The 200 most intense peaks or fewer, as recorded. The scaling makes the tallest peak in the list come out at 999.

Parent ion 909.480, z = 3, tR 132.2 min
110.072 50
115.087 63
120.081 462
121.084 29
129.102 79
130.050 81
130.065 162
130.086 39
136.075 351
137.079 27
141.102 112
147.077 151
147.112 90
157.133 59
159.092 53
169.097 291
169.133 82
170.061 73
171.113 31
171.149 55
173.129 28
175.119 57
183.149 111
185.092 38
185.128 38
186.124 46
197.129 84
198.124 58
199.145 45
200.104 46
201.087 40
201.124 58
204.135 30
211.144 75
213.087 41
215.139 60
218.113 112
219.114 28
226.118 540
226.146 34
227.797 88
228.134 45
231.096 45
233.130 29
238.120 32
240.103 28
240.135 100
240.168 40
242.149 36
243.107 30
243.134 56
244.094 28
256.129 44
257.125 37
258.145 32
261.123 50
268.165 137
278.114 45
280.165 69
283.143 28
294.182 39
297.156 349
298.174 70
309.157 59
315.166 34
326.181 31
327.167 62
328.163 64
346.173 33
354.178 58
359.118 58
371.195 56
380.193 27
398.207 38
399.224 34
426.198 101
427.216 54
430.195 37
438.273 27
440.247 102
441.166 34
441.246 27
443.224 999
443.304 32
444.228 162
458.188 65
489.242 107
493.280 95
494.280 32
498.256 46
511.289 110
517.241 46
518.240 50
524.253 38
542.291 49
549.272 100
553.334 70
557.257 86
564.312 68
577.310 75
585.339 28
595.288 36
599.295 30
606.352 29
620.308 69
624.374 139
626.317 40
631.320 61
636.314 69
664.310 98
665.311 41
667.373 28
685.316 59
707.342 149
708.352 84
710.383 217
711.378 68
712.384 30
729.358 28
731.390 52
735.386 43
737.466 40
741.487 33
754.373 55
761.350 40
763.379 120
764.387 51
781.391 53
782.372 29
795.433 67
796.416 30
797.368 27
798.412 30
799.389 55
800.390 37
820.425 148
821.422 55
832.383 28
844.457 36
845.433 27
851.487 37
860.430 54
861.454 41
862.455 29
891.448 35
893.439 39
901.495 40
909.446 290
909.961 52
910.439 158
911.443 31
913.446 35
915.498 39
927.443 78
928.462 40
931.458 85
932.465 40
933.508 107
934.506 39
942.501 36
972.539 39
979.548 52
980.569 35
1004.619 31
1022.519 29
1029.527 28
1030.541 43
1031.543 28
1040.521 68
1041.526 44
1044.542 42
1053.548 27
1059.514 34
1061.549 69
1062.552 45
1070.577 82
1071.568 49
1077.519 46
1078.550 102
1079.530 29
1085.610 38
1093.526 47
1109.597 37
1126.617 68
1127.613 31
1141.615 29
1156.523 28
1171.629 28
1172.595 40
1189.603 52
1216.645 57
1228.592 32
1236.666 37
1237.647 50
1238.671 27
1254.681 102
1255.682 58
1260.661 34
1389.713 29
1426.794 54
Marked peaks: {"147.112": "y1 +K", "549.272": "y4 +C[+57.0215]IE", "620.308": "y5 +A", "707.342": "y6 +S", "354.178": "y6++", "820.425": "y7 +L", "933.508": "y8 +L", "1061.549": "y9 +Q", "1189.603": "y10 +Q", "1260.661": "y11 +A", "1389.713": "y12 +E", "244.094": "b2 +QD", "359.118": "b3 +D", "458.188": "b4 +V", "557.257": "b5 +V", "685.316": "b6 +Q", "798.412": "b7 +L", "927.443": "b8 +E", "1040.521": "b9 +L", "1236.666": "b11 +PV", "129.102": "y1-H2O", "130.086": "y1-NH3", "258.145": "y2-H2O", "915.498": "y8-H2O", "1044.542": "y9-NH3", "1171.629": "y10-H2O", "1172.595": "y10-NH3", "1126.617": "y20-NH3++", "441.166": "b4-NH3", "1022.519": "b9-H2O", "430.195": "a4", "708.352": "y6 13C", "821.422": "y7 13C", "934.506": "y8 13C", "1041.526": "b9 13C", "1062.552": "y9 13C"}
ID: QDDVVQLELPVTEAQQLLSAC[+57.0215]IEK, 0.85
Calculated monoisotopic mass: 2725.3844 Da; Bond coverage: 19 of 23; From protein: Dual E2 ubiquitin-conjugating enzyme/E3 ubiquitin-protein ligase BIRC6 (Birc6, O88738); Position in protein: 160-183; Species: Mus musculus

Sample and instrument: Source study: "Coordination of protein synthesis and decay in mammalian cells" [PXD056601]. The specimen is from Mus musculus. Digested with trypsin. How were the spectra acquired? On Orbitrap Exploris 480, using HCD.